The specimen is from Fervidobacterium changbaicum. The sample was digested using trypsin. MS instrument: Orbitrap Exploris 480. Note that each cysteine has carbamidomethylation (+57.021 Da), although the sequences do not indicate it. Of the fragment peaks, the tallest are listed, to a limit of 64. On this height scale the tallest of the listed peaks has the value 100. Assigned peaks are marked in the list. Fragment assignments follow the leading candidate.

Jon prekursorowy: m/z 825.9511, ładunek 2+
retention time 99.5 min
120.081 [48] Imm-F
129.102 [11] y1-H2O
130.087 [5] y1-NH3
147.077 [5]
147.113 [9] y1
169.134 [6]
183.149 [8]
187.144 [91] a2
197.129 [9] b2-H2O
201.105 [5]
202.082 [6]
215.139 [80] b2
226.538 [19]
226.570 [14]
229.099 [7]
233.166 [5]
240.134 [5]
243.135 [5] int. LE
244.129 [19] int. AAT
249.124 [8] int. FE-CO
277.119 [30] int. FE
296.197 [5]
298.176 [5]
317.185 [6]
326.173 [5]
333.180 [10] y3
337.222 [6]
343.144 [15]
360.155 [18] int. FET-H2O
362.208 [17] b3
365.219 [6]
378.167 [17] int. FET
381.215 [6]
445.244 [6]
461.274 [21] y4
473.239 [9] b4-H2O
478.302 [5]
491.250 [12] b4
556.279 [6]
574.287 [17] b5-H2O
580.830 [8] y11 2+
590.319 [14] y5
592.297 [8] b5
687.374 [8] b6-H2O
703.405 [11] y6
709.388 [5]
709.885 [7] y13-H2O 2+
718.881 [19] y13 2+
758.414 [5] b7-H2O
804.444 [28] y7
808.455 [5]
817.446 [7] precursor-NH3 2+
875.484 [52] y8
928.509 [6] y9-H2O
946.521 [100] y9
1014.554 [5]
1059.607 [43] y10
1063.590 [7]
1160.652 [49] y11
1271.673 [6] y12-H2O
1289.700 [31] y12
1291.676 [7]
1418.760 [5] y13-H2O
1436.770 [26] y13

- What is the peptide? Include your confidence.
  1. TLFETIAATLEKGEK (prob. 0.99)

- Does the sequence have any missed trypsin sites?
  1 in total, after K12.

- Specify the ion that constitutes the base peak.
  m/z 946.521, ion y9, the last 9 residues (AATLEKGEK), charge 1+.

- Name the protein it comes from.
  HU family DNA-binding protein (CBS1_08035, A0ABX5QTF4), residues 27 to 41.

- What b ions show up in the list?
  b2, b3, b4 and b5.